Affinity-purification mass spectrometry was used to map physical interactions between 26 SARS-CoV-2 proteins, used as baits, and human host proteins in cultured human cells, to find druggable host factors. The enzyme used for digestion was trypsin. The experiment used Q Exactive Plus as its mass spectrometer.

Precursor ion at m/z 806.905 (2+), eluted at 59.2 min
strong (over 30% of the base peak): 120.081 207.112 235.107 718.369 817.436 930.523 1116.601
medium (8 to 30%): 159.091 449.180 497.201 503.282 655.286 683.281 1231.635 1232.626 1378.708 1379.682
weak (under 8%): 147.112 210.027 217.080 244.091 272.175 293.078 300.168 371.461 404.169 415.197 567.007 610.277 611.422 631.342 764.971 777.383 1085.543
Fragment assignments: 147.112 [y1], 503.282 [y4], 631.342 [y5], 718.369 [y6], 817.436 [y7], 930.523 [y8], 1116.601 [y9], 1231.635 [y10], 1378.708 [y11], 235.107 [b2], 497.201 [b4], 683.281 [b5], 207.112 [a2], 655.286 [a5], 244.091 [int. NE], 272.175 [int. WL-28], 300.168 [int. WL], 415.197 [int. DWL], 449.180 [int. FDW], 120.081 [Imm-F], 159.091 [Imm-W]
Putative IDs:
  SFFDWLVSQNELK [almost certain, 99%]
Molecular formula: C76H109N17O22 | Theoretical neutral mass: 1611.7933 Da | Precursor neutral mass: 1611.795 Da | Order not fixed by the main ion series: S1-F2, N10-L12